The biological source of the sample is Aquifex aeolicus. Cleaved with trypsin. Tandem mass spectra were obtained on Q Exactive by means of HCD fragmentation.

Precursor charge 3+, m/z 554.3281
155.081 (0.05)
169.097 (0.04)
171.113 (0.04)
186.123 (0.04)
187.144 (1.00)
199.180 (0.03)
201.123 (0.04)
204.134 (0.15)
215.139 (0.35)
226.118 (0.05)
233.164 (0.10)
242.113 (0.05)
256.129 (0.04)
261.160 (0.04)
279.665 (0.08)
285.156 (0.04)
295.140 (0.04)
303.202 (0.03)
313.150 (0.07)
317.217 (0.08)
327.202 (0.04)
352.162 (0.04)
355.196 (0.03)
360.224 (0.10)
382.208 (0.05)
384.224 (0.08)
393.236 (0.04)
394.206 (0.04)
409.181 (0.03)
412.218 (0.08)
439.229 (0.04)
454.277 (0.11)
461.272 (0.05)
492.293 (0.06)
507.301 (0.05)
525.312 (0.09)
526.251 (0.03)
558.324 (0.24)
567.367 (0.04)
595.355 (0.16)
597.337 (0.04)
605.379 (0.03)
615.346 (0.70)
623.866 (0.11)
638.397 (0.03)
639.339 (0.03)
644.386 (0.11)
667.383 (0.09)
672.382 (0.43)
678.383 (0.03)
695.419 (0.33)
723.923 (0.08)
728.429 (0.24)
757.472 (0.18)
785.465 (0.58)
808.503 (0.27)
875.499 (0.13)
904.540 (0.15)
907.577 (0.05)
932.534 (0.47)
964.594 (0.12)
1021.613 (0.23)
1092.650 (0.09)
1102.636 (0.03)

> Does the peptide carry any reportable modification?
Nope.

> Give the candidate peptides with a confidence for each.
TILSGPAGGVIGALHLGK - 99%

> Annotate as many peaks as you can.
[(204.134, "y2"), (317.217, "y3"), (454.277, "y4"), (638.397, "y6"), (695.419, "y7"), (808.503, "y8"), (907.577, "y9"), (964.594, "y10"), (1021.613, "y11"), (1092.650, "y12"), (595.355, "y13 2+"), (623.866, "y14 2+"), (667.383, "y15 2+"), (723.923, "y16 2+"), (215.139, "b2"), (186.123, "y2-H2O"), (187.144, "a2"), (155.081, "internal GP"), (169.097, "internal PA"), (171.113, "internal IG"), (201.123, "internal LS"), (226.118, "internal GPA"), (242.113, "internal SGP"), (285.156, "internal AGGV"), (313.150, "internal SGPA"), (327.202, "internal GGVI"), (355.196, "internal LSGP"), (382.208, "internal PAGGV")]
Likely also present: RPIASFLFLGPTGVGK, charge 3, m/z 553.99; its peaks: y3 303.202, y4 360.224, y5 461.272, b5 525.312, y6 558.324, y7 615.346, b6 672.382, y8 728.429, b7 785.465, y9 875.499, b8 932.534, b10 1102.636